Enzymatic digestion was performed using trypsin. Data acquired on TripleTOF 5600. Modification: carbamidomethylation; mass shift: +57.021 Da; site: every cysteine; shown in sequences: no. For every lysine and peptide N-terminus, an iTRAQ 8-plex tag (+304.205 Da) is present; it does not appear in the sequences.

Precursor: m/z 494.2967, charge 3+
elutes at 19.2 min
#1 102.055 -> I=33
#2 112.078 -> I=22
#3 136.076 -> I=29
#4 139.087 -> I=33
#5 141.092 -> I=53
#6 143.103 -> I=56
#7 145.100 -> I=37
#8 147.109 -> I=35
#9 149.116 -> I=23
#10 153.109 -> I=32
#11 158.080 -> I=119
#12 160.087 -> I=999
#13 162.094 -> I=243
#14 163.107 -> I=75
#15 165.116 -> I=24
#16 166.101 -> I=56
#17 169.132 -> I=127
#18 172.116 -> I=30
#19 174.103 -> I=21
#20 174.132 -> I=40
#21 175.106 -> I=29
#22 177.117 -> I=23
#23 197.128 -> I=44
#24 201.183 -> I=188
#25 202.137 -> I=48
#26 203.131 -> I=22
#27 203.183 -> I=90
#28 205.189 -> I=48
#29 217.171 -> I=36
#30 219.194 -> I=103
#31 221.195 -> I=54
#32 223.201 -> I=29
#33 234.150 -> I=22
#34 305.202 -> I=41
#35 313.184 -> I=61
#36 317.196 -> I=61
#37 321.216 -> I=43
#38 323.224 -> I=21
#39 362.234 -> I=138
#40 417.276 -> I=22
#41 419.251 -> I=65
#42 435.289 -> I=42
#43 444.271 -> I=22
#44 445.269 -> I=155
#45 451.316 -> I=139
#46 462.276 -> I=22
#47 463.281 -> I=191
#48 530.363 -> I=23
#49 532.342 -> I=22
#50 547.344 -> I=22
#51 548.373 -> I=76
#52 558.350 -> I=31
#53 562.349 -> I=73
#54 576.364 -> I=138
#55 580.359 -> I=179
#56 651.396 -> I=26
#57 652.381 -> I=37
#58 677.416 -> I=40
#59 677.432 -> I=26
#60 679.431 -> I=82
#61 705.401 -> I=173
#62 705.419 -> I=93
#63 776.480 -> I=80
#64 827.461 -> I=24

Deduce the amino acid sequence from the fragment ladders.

The neutral mass is 1479.868 Da for the 3+ precursor at m/z 494.2967.

y ladder, starting at 19.018 for water plus a proton, read from the C-terminus:
y1 451.316: +432.298 = K(+304.21)
y2 580.359: +129.043 = E
y3 679.431: +99.072 = V
y4 776.480: +97.049 = P
The gap from the last y ion to the whole peptide (MH+) is 704.40, which corresponds to a gap, left open

The b ladder begins at 1.007 (a proton) and is read from the N-terminus:
b1 362.234: +361.227 = G with the terminal +304.21
b2 463.281: +101.047 = T
b3 576.364: +113.083 = L/I
b4 705.401: +129.037 = E

The assignment is GTLEPVEK, and calculation gives its mass as 1479.876 Da. The mass differences alone cannot distinguish L from I.

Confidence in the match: 0.99
Labelled peaks: 463.281 -> b2 | 580.359 -> y2 | 705.401 -> b4 | 445.269 -> b2-H2O | 451.316 -> y1 | 576.364 -> b3 | 362.234 -> b1 | 679.431 -> y3 | 776.480 -> y4 | 548.373 -> a3 | 562.349 -> y2-H2O | 435.289 -> a2 | 677.416 -> a4 | 102.055 -> imm E | 558.350 -> b3-H2O